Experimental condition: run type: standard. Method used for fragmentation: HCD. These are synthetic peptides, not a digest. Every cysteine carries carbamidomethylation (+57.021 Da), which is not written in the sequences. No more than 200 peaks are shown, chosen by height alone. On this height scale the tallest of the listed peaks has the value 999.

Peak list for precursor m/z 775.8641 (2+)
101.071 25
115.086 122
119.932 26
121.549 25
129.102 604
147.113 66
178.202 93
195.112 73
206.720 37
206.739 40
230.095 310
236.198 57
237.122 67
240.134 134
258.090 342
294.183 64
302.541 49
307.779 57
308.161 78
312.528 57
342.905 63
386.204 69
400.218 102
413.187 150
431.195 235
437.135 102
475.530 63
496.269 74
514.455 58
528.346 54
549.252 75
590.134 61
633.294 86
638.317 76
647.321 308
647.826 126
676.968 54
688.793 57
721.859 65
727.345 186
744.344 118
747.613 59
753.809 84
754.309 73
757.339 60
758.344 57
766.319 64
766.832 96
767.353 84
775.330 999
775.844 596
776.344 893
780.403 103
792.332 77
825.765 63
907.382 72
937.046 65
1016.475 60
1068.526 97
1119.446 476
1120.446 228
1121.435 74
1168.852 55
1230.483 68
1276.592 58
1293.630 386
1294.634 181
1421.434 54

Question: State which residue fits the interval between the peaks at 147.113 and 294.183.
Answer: It works out to 147.070, which fits phenylalanine (F) (residue mass 147.068).

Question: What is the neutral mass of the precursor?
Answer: That works out to 1549.714 Da: (m/z − 1.00728) × 2.

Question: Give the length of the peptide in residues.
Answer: 12 residues long.

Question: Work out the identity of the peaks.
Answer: 147.113 is y1+ +K | 294.183 is y2+ +F | 496.269 is y4+ +TT | 780.403 is y6+ +HF | 1068.526 is y8+ +CK | 1293.630 is y10+ +PQ | 647.321 is y10++ | 727.345 is y11++ +C | 258.090 is b2+ +PC | 129.102 is y1-H2O+ | 1276.592 is y10-NH3+ | 638.317 is y10-H2O++ | 230.095 is a2+ | 767.353 is p-NH3++ | 101.071 is imm. Q | 647.826 is y10++ isotope | 1294.634 is y10+ isotope

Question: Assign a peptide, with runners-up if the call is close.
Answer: PCPQCKHFTTFK
Probability correct: 99%

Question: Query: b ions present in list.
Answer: b2.